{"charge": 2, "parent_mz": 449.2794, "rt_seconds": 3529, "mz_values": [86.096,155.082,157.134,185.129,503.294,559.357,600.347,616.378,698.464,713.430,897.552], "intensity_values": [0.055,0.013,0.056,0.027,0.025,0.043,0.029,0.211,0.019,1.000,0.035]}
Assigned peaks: L/I immonium at 86.10; internal-PG at 155.08; a2 at 157.13; b2 at 185.13; y5 at 559.36; y6 at 616.38; y7 at 713.43; parent at 897.55
Plausible peptides: {"ALPGGLRTL": 0.90}
Calculated mass: 896.5444 Da | Mass error: -0.1 ppm | Share of listed intensity explained: 95% | Bonds covered: 3 of 8 | Protein's organism: Homo sapiens

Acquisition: Sample: Homo sapiens. Conditions of this sample: run type: fraction series; strain: SK-N-MC expressing HLA-A*02:01; material: cells; health: Ewing sarcoma; treatment: untreated; extract: HLA class I peptides (bb7.2 immunoprecipitation); fraction: 1. No enzymatic digestion preceded the measurement of these peptides. Mass spectrometer: Orbitrap Fusion.